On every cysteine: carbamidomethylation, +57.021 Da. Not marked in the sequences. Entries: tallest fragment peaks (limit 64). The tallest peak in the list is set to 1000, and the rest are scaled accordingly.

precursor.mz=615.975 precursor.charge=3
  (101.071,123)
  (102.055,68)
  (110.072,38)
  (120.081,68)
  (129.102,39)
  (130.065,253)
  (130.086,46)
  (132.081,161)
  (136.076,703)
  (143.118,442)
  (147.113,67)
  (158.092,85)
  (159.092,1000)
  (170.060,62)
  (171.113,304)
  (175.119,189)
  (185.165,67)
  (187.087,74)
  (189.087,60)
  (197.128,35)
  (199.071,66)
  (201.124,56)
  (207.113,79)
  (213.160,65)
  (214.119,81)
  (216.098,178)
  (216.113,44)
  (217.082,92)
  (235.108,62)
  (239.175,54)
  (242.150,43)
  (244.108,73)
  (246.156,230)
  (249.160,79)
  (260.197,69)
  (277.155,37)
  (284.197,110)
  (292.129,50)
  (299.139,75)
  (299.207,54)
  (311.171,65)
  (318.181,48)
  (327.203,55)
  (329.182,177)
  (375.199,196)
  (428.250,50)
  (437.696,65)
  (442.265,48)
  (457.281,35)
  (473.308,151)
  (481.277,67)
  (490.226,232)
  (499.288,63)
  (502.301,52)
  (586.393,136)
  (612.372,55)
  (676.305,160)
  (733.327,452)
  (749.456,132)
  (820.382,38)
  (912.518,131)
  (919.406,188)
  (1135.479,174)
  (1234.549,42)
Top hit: AVLSQLVSEWGWDEAR - 0.99
PTMs: none | Cleavages seen: 12 of 15 | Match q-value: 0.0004 | Protein match: Adenylate cyclase (cyaA, Q8XAP1) | Residues: 349-364 | Measured neutral mass: 1844.903 Da | Stretches of unproven order: A1-V2, S4-Q5, S8-E9
Peak identities: 101.071 -> immonium Q; 102.055 -> immonium E; 143.118 -> a2; 158.092 -> y1-NH3; 159.092 -> immonium W; 171.113 -> b2; 175.119 -> y1; 185.165 -> int VL-CO; 189.087 -> int SE-CO; 199.071 -> int SE-H2O; 201.124 -> int LS; 213.160 -> int VL; 216.098 -> int SQ; 216.113 -> int WG-CO; 217.082 -> int SE; 242.150 -> int QL; 244.108 -> int WG; 246.156 -> y2; 284.197 -> b3; 311.171 -> int LSQ-H2O; 329.182 -> int LSQ; 375.199 -> y3; 428.250 -> int VLSQ; 442.265 -> int LSQL; 481.277 -> b5-H2O; 490.226 -> y4; 499.288 -> b5; 612.372 -> b6; 676.305 -> y5; 733.327 -> y6; 919.406 -> y7; 1135.479 -> y9; 1234.549 -> y10

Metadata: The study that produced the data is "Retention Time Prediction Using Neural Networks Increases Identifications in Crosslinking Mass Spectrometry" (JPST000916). The analysed material came from Escherichia coli. Conditions of this sample: strain: K-12 BW25113; material: cell lysate (soluble high molecular weight proteome); treatment: crosslinked with disuccinimidyl suberate; extract: SEC fractions pooled, SCX and hSAX fractionation; fraction: SCX 18, hSAX 10. The digestion used trypsin. Analysis was carried out on Q Exactive.